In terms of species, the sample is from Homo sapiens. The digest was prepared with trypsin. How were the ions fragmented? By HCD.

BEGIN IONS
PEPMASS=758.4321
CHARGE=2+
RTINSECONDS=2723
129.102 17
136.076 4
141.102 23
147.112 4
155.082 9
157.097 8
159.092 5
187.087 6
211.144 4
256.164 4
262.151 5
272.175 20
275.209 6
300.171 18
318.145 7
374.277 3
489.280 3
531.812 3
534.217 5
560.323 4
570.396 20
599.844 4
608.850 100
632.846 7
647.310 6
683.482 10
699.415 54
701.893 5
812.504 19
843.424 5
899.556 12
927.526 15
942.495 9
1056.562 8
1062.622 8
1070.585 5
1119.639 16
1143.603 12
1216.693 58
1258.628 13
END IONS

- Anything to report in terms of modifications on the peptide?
  No modification to report.

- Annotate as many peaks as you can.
  147.112 [y1 +K], 275.209 [y2 +K], 374.277 [y3 +V], 570.396 [y5 +PV], 683.482 [y6 +L], 899.556 [y8 +SE], 1062.622 [y9 +Y], 531.812 [y9^2+], 1119.639 [y10 +G], 560.323 [y10^2+], 1216.693 [y11 +P], 608.850 [y11^2+], 701.893 [y12^2+ +W], 300.171 [b2 +IW], 129.102 [y1-H2O], 599.844 [y11-H2O^2+], 272.175 [a2], 155.082 [PG internal], 211.144 [LP internal], 318.145 [PGY internal], 534.217 [PGYSE internal], 136.076 [Y immonium], 159.092 [W immonium]

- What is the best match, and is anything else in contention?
  * IWPGYSELPVVKK [0.99]

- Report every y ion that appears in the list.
  y1, y2, y3, y5, y6, y8, y9, y10, y11 and y12.